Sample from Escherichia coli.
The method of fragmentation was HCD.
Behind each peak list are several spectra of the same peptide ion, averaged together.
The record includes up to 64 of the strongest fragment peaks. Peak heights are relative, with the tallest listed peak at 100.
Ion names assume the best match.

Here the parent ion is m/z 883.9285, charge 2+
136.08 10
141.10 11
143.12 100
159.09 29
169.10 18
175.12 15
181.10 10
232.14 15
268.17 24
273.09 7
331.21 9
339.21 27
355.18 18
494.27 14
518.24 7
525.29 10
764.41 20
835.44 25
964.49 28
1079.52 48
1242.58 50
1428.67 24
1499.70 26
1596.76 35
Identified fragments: 175.12 [y1 +R]; 232.14 [y2 +G]; 331.21 [y3 +V]; 494.27 [y4 +Y]; 764.41 [y7 +GNV]; 835.44 [y8 +A]; 964.49 [y9 +E]; 1079.52 [y10 +D]; 1242.58 [y11 +Y]; 1428.67 [y12 +W]; 1499.70 [y13 +A]; 1596.76 [y14 +P]; 268.17 [b2 +[Carbamidomethyl]-IP]; 339.21 [b3 +A]; 525.29 [b4 +W]; 143.12 [a1]; 141.10 [PA-CO internal]; 169.10 [PA internal]; 355.18 [PAW internal]; 518.24 [PAWY internal]; 136.08 [Imm-Y]; 159.09 [Imm-W]
Putative peptide: [Carbamidomethyl]-IPAWYDEAGNVYVGR
How sure: 0.99
Other candidates: n/a
PTMs: carbamidomethylation on the N-terminus | Molecular formula: C81H115N21O24 | Calculated mass: 1765.8424 Da | Protein match: Valine--tRNA ligase (valS, P07118) | Taxon: Escherichia coli